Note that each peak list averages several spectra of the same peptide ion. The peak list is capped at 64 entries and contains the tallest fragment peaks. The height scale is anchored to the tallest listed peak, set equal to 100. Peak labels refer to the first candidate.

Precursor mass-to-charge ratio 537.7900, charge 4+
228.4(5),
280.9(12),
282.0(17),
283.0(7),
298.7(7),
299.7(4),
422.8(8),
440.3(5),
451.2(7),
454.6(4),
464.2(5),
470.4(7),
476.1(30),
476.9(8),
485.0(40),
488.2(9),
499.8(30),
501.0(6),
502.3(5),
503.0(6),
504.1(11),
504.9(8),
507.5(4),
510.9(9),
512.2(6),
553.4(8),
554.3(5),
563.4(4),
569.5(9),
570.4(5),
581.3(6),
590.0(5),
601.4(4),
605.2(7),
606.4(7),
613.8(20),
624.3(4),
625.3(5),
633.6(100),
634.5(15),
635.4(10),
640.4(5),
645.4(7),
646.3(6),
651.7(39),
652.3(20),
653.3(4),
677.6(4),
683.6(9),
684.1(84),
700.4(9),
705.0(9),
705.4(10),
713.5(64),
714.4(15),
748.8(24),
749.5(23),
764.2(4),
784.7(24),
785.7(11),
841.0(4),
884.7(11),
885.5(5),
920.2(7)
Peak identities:
488.2 → y4
601.4 → y5 +L
569.5 → y9^2+
633.6 → y11^2+ +GA
422.8 → y11^3+
713.5 → y12^2+ +C[+57.0215]
476.1 → y12^3+
748.8 → y13^2+ +A
499.8 → y13^3+
784.7 → y14^2+ +A
841.0 → y15^2+ +I
884.7 → y16^2+ +S
920.2 → y17^2+ +A
613.8 → y17^3+
651.7 → y18^3+ +L
581.3 → b6
652.3 → b7 +A
563.4 → b6-18
705.4 → b8-18
684.1 → b14-18^2+ or y19^3+
653.3 → b7 isotope
Peptide: VPLASIAAC[+57.0215]GAVHHYLVQNK
Certainty: secure, 99%
Other possibilities: none found
PTMs: carbamidomethylation on C9 | Formula: C96H154N28O26S | Calculated mass: 2147.1310 Da | Matched intensity: 59% | Bonds covered: 11 of 19 | Source protein: Glutamate synthase [NADH] (glt1, Q9C102) | Residues: 699-718 | Species: Schizosaccharomyces pombe | Order not shown by the fragments: V1-P2, G10-A11, V12-Y15, V17-K20

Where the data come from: Taxon: Schizosaccharomyces pombe. Method used for fragmentation: CID. Fragments were measured at unit resolution, so match them within 0.5 m/z.